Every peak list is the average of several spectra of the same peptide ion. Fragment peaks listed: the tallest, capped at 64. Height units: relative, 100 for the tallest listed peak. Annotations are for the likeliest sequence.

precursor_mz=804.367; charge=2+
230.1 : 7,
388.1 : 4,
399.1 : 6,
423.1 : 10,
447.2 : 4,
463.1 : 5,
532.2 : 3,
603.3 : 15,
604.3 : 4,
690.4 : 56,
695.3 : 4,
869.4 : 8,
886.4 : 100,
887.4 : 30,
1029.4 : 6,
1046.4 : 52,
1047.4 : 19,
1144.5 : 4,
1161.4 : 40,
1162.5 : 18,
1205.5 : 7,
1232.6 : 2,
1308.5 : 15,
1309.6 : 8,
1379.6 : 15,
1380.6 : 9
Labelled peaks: 603.3 [y_4]; 886.4 [y_7]; 1046.4 [y_8]; 1161.4 [y_9]; 1308.5 [y_10]; 1379.6 [y_11]; 447.2 [b_4]; 423.1 [y_3-NH3]; 869.4 [y_7-NH3]; 1029.4 [y_8-NH3]; 1144.5 [y_9-NH3]; 690.4 [y_5 or y_11++]; 604.3 [y_4 iso1]; 887.4 [y_7 iso1]; 1047.4 [y_8 iso1]; 1162.5 [y_9 iso1]; 1309.6 [y_10 iso1]; 1380.6 [y_11 iso1]
Leading candidate: VEAFDC(cam)PVSYHQR
Match probability: 0.99
Next best: -
Mods: carbamidomethylation on C6 | Formula: C70H102N20O22S | Explained intensity: 92% | Bonds covered: 6 of 12 | Order not fixed by the main ion series: V1-E2, P7-S9, Y10-R13

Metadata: The material is from Zea mays. These are HCD spectra. Low-resolution MS/MS; allow 0.5 m/z on fragment masses.